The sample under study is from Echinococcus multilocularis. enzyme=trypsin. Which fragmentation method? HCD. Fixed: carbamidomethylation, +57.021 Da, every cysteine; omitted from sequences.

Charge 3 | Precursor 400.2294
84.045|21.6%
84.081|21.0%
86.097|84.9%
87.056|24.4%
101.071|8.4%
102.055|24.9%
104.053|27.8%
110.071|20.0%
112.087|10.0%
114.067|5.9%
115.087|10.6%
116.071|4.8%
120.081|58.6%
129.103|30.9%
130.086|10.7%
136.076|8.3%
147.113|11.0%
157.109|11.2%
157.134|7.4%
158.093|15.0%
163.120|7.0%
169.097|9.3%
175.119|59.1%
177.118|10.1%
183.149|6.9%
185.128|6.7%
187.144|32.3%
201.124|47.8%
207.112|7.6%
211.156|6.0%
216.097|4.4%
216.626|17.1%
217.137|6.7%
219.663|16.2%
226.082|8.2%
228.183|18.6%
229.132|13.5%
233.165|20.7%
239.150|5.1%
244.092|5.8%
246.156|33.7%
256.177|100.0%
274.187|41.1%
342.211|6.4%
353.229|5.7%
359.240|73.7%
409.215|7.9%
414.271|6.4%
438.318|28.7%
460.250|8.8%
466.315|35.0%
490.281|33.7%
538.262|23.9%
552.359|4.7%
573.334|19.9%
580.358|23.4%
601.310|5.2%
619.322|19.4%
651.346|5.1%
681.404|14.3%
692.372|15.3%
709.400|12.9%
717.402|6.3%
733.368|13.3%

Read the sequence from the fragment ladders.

The precursor ion (m/z 400.2294, charge 3+) has a neutral mass of 1197.666 Da.

The y ions, taken from the C-terminus, build up from water plus a proton (19.018):
y1 175.119: +156.101 = R
y2 246.156: +71.037 = A
y3 359.240: +113.084 = L/I
y4 490.281: +131.041 = M
y5 619.322: +129.041 = E
y6 733.368: +114.046 = N
Last y ion to whole peptide (MH+): 465.31 = an open gap

Beginning at a proton (1.007), read the b ions from the N-terminus:
b2 256.177: +255.170 = a gap that fits R + V (order open)
b3 353.229: +97.052 = P
b4 466.315: +113.086 = L/I
b5 580.358: +114.043 = N
b6 709.400: +129.042 = E

Together the steps give [255.170 Da]PLNEMLAR, with each open stretch written as its mass. L stands for leucine or isoleucine, which have the same mass.

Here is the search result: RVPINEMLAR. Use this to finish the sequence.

Gap 255.170 -> RV (255.170)
Its calculated mass is 1197.665 Da, and the precursor gives 1197.666.

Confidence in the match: near certain, 99%
Peak identities:
mz,ion
256.177,b2
86.097,imm(L/I)
359.240,y3
175.119,y1
120.081,b2-NH3(2+)
466.315,b4
490.281,y4
246.156,y2
438.318,a4
104.053,imm(M)
102.055,imm(E)
87.056,imm(N)
580.358,b5
84.045,imm(E-H2O)
619.322,y5
228.183,a2
692.372,b6-NH3
158.093,y1-NH3
681.404,a6
229.132,y2-NH3
733.368,y6
709.400,b6
157.109,y1-H2O
177.118,b3(2+)
112.087,imm(R-NH3)
226.082,int. NE-H2O
157.134,int. LA-CO
185.128,int. LA
342.211,y3-NH3
244.092,int. NE
353.229,b3
601.310,y5-H2O
239.150,b2-NH3
552.359,a5
216.097,int. NE-CO